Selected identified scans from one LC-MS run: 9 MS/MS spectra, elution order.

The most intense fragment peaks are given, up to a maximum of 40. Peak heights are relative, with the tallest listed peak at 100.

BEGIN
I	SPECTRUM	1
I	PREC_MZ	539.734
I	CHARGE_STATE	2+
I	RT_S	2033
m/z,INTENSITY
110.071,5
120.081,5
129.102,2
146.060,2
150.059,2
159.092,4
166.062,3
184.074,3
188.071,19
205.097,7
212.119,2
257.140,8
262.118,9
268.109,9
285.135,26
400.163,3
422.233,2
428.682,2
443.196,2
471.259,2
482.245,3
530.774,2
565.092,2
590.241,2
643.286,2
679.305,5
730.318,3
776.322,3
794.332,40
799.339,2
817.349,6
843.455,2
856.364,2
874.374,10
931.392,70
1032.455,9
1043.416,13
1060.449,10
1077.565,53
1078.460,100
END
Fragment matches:
- 205.097: y1
- 262.118: y2
- 679.305: y6
- 794.332: y7
- 931.392: y8
- 285.135: b2
- 400.163: b3
- 643.286: b5
- 730.318: b6
- 817.349: b7
- 874.374: b8
- 776.322: y7-18
- 799.339: b7-18
- 856.364: b8-18
- 428.682: b8-18(2+)
- 257.140: a2
- 1078.460: precursor
- 110.071: imm. H
- 120.081: imm. F
- 159.092: imm. W
Candidate: FHDKDSSGW (prob. 0.99)

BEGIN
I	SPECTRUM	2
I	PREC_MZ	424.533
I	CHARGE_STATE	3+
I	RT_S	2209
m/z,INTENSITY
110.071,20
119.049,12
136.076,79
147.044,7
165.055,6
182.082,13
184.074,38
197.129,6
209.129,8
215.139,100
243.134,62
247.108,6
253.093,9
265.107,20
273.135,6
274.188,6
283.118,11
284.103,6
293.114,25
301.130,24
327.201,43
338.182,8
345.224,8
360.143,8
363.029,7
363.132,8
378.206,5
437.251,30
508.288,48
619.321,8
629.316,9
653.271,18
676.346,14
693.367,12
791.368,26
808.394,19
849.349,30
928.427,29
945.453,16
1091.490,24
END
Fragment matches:
- 182.082: y1
- 338.182: y2
- 437.251: y3
- 508.288: y4
- 693.367: y6
- 808.394: y7
- 945.453: y8
- 619.321: y5-17
- 676.346: y6-17
- 791.368: y7-17
- 928.427: y8-17
- 1091.490: y9-17
- 253.093: int. HD
- 273.135: int. YH-28
- 301.130: int. YH
- 110.071: imm. H
- 136.076: imm. Y
Candidate: YYHDGQAVRY (prob. 0.99)

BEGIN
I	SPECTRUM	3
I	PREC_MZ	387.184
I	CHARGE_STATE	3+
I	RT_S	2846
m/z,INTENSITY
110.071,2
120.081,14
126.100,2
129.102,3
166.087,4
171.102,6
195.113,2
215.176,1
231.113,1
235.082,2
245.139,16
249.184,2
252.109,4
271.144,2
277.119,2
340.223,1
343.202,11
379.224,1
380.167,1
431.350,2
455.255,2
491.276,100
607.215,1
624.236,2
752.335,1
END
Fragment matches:
- 166.087: y1
- 252.109: b2
- 380.167: b3
- 624.236: b5
- 752.335: b6
- 277.119: y2-18
- 235.082: b2-17
- 607.215: b5-17
- 110.071: imm. H
- 120.081: imm. F
Candidate: NHQEDKIEF (prob. 0.99)

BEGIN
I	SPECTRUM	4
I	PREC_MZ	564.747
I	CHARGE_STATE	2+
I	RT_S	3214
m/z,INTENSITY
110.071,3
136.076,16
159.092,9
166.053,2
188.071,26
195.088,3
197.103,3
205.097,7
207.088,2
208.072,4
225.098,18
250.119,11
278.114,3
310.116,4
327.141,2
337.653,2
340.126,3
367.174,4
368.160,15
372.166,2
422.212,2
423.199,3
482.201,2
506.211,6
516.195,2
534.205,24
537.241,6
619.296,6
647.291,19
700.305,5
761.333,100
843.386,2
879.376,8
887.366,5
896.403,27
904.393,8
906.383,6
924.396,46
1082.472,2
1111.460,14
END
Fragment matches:
- 205.097: y1
- 368.160: y2
- 482.201: y3
- 904.393: y7
- 225.098: b2
- 340.126: b3
- 534.205: b5
- 647.291: b6
- 761.333: b7
- 924.396: b8
- 887.366: y7-17
- 207.088: b2-18
- 516.195: b5-18
- 372.166: b7-18(2+)
- 906.383: b8-18
- 197.103: a2
- 506.211: a5
- 619.296: a6
- 896.403: a8
- 195.088: int. GH
- 250.119: int. NY-28
- 278.114: int. NY
- 310.116: int. HDG
- 422.212: int. GHIN
- 423.199: int. DGHI
- 110.071: imm. H
- 136.076: imm. Y
- 159.092: imm. W
Candidate: SHDGHINYW (prob. 0.99)

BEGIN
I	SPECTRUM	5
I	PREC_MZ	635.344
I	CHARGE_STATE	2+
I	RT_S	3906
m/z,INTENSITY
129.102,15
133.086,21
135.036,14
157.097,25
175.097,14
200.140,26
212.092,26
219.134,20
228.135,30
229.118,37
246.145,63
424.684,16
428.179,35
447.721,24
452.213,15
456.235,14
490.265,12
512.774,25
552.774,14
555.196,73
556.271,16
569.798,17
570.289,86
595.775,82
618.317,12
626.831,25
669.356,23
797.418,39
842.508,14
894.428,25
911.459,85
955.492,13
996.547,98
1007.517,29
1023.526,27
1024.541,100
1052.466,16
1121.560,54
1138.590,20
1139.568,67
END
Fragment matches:
- 246.145: y2
- 842.508: y7
- 428.179: b4
- 556.271: b5
- 669.356: b6
- 797.418: b7
- 911.459: b8
- 456.235: b8(2+)
- 1024.541: b9
- 512.774: b9(2+)
- 1138.590: b10
- 569.798: b10(2+)
- 228.135: y2-18
- 229.118: y2-17
- 894.428: b8-17
- 447.721: b8-17(2+)
- 1007.517: b9-17
- 1121.560: b10-17
- 157.097: a2
- 996.547: a9
- 626.831: precursor-17(2+)
Candidate: SPNEKLQNINL (prob. 0.99)

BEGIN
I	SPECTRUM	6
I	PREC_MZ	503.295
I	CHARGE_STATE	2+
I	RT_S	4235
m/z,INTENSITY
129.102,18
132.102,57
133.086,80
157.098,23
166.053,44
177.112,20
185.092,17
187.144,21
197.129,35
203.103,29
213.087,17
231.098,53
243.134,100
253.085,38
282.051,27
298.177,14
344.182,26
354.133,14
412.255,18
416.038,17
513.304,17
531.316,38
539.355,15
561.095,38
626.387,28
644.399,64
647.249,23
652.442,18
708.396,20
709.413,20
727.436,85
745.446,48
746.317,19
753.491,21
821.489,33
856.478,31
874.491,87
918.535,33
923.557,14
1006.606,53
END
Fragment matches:
- 132.102: y1
- 531.316: b5
- 644.399: b6
- 745.446: b7
- 874.491: b8
- 243.134: y2-18
- 344.182: y3-18
- 412.255: b4-18
- 513.304: b5-18
- 626.387: b6-18
- 727.436: b7-18
- 856.478: b8-18
- 203.103: int. TT
- 213.087: int. TE-18
- 231.098: int. TE
Candidate: KSLTTITEL (prob. 0.99)
Looks chimeric with: SPLKLLTSM[Oxidation] (2+, m/z 503.29): y1 166.053, b2 185.092, y2 253.085, b3 298.177, y3 354.133, b5 539.355, b6 652.442, y6 708.396, b7 753.491, y8 918.535

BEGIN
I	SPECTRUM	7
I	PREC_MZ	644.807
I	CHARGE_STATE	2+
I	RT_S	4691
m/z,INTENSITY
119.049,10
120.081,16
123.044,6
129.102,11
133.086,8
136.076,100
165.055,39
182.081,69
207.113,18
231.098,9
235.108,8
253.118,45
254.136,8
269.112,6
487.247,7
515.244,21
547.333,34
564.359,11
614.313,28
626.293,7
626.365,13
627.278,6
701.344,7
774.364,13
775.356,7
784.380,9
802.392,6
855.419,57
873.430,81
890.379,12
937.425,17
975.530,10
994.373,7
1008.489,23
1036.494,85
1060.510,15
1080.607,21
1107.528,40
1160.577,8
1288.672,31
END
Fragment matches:
- 182.081: y1
- 253.118: y2
- 774.364: y7
- 515.244: b4
- 614.313: b5
- 701.344: b6
- 802.392: b7
- 873.430: b8
- 1036.494: b9
- 1107.528: b10
- 235.108: y2-18
- 784.380: b7-18
- 855.419: b8-18
- 487.247: a4
- 120.081: imm. F
- 136.076: imm. Y
Candidate: VFMHVSTAYAY (prob. 0.99)

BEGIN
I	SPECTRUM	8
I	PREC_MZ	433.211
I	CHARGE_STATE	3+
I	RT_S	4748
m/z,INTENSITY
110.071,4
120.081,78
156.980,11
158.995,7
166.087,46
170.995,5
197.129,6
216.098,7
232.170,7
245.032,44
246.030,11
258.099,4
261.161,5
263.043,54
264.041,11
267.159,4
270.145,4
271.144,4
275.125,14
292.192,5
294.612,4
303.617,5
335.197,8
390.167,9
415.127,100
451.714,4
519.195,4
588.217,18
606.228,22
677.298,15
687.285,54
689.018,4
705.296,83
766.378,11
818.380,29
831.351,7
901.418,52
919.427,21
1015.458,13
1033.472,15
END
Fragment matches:
- 166.087: y1
- 275.125: b2
- 519.195: b4
- 606.228: b5
- 303.617: b5(2+)
- 705.296: b6
- 818.380: b7
- 919.427: b8
- 1033.472: b9
- 588.217: b5-18
- 294.612: b5-18(2+)
- 687.285: b6-18
- 901.418: b8-18
- 1015.458: b9-18
- 677.298: a6
- 216.098: int. TN
- 110.071: imm. H
- 120.081: imm. F
Candidate: HHDESVLTNVF (prob. 0.99)

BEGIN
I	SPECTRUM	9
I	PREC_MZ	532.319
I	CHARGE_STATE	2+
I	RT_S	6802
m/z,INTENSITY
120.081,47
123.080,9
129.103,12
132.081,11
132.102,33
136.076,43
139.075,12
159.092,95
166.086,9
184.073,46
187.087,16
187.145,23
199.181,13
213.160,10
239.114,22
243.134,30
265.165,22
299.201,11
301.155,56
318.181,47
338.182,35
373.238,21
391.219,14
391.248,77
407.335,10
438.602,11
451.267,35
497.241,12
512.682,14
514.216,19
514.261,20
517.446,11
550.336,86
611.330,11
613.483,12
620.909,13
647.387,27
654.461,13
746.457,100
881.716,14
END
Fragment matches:
- 132.102: y1
- 318.181: y2
- 239.114: b2
- 338.182: b3
- 451.267: b4
- 550.336: b5
- 647.387: b6
- 746.457: b7
- 213.160: int. VL
- 159.092: imm. W
Candidate: THVLVPVWI (prob. 0.99)

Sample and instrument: Source species: Homo sapiens. Sample details: material: primary tumor tissue (colon); clinical group: colorectal adenocarcinoma; extract: HLA class I peptides (W6/32 immunoprecipitation). Note that the peptides were measured with no protease digestion. Spectrometer: Orbitrap Ascend.